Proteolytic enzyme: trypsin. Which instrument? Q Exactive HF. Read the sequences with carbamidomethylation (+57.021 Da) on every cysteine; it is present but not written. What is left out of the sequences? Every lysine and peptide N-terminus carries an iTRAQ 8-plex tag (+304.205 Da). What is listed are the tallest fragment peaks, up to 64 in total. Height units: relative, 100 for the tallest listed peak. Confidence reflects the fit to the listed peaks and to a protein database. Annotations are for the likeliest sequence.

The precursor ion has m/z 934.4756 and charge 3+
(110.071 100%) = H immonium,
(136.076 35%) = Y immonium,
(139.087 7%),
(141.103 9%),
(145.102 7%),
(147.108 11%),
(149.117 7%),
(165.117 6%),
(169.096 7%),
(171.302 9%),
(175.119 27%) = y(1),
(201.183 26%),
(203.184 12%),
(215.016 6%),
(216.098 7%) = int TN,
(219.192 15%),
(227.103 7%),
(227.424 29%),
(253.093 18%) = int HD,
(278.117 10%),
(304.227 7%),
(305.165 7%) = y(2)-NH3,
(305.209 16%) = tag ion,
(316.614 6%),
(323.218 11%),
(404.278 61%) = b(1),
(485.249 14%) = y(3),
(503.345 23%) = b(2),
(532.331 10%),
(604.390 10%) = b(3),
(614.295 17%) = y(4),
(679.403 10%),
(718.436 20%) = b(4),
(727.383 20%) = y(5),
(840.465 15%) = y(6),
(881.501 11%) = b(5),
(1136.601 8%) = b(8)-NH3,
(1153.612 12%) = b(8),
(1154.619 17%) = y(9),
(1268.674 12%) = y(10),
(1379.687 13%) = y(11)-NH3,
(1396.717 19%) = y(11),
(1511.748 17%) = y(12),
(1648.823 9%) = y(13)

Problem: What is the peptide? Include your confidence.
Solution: {"VVTNYNSAHDQNSNLLIEYFR": "99%"}